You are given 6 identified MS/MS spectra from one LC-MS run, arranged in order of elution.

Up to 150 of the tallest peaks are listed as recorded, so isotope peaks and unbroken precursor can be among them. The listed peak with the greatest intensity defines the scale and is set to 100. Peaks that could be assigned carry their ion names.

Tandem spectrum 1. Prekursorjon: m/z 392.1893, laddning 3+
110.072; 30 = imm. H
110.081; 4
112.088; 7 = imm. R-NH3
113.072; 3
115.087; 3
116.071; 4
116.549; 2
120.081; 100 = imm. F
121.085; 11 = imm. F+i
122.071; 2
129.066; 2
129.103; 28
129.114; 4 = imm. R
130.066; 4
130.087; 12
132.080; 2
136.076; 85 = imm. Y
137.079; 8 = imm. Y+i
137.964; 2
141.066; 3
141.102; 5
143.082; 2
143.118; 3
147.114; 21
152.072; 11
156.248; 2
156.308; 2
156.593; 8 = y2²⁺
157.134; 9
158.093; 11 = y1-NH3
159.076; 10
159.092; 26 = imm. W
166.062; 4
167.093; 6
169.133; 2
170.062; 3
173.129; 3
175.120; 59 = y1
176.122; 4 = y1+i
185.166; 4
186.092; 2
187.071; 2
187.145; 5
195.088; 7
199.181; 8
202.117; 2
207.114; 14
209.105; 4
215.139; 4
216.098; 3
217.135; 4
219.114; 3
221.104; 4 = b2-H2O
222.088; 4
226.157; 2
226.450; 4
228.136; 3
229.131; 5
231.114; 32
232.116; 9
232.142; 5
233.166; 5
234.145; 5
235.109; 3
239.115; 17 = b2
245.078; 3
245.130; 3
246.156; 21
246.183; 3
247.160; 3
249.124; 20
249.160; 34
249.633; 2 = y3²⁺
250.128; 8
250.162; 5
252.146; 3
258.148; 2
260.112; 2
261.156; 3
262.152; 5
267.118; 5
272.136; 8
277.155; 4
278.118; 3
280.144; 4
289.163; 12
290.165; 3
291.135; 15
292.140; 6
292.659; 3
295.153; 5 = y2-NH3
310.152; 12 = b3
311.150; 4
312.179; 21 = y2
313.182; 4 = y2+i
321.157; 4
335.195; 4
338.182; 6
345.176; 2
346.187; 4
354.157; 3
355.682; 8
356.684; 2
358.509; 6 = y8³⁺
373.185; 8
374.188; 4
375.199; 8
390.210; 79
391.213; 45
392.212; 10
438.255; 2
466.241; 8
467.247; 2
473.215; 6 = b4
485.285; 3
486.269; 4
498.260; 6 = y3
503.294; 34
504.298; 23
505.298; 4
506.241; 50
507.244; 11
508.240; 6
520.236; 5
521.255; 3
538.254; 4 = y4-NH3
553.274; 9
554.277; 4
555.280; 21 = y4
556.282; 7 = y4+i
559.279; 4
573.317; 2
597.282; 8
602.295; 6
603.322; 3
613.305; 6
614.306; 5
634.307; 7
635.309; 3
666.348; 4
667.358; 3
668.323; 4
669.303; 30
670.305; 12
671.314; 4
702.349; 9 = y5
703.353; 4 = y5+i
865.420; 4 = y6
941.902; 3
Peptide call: THAYFGWHR [99%]
Calculated monoisotopic mass: 1173.5468 Da | Matched intensity: 34% | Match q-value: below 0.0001

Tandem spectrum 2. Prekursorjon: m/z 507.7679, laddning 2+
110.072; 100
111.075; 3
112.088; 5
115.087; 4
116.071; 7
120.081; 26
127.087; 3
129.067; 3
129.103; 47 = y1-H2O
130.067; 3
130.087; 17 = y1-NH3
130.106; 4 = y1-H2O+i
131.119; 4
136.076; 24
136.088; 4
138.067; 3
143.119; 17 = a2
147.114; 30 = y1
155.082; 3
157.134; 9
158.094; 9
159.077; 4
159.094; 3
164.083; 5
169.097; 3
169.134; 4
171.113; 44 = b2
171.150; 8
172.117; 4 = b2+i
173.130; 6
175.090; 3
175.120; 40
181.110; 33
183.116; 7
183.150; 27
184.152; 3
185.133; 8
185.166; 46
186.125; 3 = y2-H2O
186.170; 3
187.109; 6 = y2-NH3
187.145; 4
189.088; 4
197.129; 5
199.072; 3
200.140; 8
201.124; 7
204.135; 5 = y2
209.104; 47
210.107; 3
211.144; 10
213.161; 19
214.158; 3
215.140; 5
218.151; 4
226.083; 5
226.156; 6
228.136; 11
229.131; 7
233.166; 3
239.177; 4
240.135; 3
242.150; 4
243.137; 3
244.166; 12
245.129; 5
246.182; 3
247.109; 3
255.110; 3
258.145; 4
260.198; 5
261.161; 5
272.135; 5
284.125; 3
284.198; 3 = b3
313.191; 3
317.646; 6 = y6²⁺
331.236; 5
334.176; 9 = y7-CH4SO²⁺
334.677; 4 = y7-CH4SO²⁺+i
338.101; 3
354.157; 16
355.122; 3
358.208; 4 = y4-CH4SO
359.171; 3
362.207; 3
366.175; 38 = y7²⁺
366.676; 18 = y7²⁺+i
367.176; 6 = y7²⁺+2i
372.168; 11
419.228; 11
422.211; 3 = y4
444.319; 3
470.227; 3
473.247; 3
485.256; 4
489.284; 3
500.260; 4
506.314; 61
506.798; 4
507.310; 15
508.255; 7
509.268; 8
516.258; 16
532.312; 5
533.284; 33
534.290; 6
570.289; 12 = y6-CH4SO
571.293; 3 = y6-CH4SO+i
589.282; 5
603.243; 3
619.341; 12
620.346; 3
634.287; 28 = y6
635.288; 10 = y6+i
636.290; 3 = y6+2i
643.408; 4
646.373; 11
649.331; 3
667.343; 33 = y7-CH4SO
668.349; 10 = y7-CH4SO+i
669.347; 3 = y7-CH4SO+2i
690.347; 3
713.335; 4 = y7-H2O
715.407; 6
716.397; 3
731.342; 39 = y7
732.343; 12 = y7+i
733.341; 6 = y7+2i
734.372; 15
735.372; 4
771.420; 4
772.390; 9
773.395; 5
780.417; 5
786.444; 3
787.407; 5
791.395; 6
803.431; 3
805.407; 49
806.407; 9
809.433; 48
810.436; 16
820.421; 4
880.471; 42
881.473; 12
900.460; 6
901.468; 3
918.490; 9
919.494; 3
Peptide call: VALPPDAM[+15.9949]GK [99%]
Calculated monoisotopic mass: 1013.5216 Da | Matched intensity: 27% | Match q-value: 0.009

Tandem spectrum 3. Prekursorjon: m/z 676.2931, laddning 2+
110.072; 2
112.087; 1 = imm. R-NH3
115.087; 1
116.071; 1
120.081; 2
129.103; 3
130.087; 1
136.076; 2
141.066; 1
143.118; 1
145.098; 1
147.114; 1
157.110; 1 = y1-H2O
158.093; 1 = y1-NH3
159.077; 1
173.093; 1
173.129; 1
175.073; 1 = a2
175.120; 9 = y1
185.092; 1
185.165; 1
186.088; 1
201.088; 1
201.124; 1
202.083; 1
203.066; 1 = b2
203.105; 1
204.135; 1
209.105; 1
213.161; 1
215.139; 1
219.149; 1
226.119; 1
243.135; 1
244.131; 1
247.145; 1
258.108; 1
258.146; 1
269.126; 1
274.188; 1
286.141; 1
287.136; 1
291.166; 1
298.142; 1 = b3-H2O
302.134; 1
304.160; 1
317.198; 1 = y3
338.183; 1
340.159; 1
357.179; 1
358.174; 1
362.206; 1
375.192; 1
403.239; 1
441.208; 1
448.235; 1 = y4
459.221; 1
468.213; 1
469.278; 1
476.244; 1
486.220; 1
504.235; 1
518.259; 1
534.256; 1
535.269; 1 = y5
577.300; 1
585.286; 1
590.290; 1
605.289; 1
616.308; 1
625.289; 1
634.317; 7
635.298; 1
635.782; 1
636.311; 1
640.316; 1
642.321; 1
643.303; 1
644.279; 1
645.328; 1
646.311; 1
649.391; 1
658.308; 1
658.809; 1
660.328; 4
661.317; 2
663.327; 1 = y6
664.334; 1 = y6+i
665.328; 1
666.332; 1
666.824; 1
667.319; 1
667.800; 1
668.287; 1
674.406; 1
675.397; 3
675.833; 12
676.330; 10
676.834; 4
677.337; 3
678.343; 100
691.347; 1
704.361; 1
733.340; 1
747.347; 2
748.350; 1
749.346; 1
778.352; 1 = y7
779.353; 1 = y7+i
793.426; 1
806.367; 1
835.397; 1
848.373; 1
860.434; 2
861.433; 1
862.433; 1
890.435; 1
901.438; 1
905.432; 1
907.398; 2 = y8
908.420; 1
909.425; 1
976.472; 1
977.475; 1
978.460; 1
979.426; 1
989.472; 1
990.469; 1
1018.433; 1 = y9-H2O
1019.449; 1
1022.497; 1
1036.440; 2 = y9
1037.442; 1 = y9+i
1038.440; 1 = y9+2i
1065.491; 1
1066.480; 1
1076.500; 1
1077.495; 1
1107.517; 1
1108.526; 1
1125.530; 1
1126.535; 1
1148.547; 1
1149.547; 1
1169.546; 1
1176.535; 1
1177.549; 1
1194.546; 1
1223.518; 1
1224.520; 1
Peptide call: DSIEEDQSMAAR [90%]
Calculated monoisotopic mass: 1350.5722 Da | Matched intensity: 10% | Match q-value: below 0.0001

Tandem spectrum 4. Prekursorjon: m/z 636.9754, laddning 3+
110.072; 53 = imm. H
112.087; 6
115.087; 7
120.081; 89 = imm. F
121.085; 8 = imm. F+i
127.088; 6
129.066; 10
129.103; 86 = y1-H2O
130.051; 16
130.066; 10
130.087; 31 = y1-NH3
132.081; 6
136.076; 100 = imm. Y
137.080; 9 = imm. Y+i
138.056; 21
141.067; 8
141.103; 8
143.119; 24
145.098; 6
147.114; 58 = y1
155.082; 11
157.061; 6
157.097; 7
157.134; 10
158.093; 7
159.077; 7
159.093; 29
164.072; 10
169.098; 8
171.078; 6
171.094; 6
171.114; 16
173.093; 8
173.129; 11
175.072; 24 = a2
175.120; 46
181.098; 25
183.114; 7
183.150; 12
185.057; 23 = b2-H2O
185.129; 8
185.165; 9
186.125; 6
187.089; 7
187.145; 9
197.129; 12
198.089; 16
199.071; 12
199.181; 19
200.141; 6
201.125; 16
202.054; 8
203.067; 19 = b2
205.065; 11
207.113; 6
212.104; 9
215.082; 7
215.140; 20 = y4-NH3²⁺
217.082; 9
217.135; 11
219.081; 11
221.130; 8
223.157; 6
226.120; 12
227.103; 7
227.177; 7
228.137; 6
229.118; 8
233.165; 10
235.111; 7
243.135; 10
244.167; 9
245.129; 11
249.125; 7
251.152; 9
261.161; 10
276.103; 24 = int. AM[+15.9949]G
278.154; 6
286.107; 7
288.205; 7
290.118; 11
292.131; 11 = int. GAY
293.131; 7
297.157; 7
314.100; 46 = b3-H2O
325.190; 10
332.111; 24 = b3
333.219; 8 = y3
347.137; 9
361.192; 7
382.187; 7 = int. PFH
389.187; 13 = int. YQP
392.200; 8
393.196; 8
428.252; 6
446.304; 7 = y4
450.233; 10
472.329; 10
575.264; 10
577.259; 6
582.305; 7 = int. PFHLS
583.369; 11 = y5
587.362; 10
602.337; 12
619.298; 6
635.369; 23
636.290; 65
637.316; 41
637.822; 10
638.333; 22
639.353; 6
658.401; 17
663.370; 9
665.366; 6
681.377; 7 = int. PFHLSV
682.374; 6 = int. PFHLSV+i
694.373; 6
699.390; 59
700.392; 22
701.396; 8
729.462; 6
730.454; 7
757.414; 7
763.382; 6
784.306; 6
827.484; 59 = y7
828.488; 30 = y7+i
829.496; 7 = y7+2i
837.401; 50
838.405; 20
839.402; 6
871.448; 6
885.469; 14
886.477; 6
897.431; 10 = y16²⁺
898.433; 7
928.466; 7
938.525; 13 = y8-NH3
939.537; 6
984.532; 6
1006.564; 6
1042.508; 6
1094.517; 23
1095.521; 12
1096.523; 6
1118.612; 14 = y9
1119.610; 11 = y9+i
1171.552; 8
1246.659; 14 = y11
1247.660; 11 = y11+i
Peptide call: DSEIAM[+15.9949]GAYQPFHLSVK [99%]
Calculated monoisotopic mass: 1907.9087 Da | Matched intensity: 39% | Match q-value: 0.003

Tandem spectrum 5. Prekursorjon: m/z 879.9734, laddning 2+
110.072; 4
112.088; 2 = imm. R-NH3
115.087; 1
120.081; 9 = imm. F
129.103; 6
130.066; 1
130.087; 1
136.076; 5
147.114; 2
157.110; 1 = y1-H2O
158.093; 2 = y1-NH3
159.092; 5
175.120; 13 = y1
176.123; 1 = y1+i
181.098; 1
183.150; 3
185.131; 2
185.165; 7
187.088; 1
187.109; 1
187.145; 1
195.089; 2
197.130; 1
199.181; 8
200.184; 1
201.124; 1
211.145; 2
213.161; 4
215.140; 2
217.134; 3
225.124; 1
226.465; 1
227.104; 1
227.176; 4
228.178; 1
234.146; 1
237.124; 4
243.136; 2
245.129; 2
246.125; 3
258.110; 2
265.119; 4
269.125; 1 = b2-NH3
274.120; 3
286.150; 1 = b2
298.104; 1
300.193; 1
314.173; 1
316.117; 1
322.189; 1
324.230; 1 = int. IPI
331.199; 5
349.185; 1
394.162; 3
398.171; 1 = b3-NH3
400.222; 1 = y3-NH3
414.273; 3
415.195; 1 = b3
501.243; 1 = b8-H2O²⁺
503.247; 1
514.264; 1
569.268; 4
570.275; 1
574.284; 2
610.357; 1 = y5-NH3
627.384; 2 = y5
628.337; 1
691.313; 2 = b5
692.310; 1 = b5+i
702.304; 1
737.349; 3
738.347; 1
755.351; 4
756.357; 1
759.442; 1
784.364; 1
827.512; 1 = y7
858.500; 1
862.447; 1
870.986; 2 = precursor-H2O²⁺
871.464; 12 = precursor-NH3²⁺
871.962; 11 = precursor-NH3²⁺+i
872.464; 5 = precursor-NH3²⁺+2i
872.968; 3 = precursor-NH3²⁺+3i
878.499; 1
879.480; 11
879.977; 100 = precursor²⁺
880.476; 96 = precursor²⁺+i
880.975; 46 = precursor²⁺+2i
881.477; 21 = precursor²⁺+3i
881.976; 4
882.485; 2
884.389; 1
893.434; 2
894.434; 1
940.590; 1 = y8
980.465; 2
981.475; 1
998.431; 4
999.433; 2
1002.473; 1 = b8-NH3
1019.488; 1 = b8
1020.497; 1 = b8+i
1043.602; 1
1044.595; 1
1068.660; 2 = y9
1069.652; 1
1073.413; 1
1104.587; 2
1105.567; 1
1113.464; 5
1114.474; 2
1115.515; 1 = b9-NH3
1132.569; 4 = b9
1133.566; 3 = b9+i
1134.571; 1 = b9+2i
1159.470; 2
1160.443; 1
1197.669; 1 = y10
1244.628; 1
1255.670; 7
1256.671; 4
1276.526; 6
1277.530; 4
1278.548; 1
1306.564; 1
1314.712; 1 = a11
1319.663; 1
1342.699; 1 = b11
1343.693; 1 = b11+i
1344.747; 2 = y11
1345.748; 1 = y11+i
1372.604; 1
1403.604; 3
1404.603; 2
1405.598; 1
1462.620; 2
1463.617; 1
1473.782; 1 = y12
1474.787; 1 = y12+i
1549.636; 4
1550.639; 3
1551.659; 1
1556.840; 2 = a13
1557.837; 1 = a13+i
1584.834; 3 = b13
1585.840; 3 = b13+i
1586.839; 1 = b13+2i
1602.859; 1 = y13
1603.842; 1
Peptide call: REEFEQISIPILER [99%]
Calculated monoisotopic mass: 1757.9312 Da | Matched intensity: 62% | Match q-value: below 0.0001

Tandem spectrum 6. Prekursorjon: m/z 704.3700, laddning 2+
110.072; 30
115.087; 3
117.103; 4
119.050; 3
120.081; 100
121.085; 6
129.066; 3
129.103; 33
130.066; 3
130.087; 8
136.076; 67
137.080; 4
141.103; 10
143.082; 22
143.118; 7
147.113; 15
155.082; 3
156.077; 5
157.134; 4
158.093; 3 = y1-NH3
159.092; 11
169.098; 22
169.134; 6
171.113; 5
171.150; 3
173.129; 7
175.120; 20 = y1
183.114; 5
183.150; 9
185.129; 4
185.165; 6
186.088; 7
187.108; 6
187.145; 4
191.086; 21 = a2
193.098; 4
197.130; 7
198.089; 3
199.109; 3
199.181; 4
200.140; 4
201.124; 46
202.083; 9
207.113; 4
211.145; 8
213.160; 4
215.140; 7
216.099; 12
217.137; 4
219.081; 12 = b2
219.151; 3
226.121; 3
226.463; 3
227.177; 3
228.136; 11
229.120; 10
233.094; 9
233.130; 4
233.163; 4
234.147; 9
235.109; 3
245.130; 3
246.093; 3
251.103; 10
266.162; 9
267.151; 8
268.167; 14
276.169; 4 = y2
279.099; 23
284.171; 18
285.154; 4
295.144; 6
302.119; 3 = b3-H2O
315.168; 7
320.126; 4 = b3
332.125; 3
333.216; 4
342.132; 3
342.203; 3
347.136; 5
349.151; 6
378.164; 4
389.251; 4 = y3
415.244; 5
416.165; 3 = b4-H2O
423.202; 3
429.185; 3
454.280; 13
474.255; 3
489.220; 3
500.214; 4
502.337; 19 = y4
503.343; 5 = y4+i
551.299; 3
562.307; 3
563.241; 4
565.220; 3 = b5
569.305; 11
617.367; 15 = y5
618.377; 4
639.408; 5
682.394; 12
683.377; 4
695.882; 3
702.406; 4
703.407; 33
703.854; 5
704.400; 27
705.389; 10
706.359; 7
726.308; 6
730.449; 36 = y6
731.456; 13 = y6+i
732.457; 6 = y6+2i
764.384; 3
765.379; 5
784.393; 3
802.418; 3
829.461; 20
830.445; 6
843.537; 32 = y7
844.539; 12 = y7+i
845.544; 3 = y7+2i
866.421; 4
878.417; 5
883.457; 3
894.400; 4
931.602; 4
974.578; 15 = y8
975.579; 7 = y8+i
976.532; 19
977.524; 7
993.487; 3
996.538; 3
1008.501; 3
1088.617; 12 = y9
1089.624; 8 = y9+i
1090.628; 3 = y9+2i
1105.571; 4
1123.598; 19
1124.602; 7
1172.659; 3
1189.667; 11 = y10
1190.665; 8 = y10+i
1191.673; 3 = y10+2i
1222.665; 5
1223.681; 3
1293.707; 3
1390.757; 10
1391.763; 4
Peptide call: SMTNMILDILTR [99%]
Calculated monoisotopic mass: 1406.7262 Da | Matched intensity: 21% | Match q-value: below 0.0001

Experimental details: The peptides result from digestion with trypsin. MS/MS fragmentation: HCD.